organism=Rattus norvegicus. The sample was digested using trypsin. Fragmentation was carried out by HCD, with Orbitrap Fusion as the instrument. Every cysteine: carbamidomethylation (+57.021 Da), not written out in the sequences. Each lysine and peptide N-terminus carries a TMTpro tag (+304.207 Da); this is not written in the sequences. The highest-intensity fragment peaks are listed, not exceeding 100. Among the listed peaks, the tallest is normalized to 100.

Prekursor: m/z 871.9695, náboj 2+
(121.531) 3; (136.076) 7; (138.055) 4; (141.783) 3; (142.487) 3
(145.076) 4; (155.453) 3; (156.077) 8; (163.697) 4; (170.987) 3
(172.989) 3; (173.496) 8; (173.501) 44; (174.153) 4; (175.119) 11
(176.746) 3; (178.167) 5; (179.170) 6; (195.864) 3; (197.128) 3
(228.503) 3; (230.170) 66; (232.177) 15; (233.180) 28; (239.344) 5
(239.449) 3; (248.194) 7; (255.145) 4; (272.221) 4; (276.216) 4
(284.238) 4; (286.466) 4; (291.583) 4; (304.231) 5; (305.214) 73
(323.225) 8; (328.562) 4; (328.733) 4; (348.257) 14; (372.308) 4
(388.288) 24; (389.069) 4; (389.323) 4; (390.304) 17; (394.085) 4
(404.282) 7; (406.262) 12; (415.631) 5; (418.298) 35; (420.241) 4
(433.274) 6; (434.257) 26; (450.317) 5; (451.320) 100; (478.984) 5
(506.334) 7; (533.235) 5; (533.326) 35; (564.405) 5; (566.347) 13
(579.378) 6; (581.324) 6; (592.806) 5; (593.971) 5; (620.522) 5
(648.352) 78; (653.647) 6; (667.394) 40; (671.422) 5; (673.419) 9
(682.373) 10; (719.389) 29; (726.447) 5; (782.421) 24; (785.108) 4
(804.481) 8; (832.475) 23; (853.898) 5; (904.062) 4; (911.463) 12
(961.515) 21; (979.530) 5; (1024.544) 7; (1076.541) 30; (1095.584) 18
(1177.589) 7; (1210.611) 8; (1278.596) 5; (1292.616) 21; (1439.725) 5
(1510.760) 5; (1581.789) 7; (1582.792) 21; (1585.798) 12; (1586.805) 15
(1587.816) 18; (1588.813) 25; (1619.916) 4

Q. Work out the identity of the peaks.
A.
y1 +K: 451.32
y2 +D: 566.35
y3 +T: 667.39
y4 +D: 782.42
y5 +E: 911.46
y6 +L: 1024.54
y7 +A: 1095.58
y8 +D: 1210.61
b1 +L: 418.30
b2 +D: 533.33
b3 +D: 648.35
b4 +A: 719.39
b5 +L: 832.48
b6 +E: 961.52
b7 +D: 1076.54
b8 +T: 1177.59
b9 +D: 1292.62
a1: 390.30
a5: 804.48
tag ion: 305.21

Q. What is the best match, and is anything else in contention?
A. LDDALEDTDK
Reliability: firm

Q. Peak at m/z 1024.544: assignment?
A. Peak m/z 1024.544 -> y6: the last 6 residues (LEDTDK), charge 1+.

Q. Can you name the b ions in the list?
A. b1, b2, b3, b4, b5, b6, b7, b8 and b9.

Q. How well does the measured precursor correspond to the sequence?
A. Theory gives m/z 871.9688; the error is then +0.8 ppm.

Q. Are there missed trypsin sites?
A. Missed sites: 0.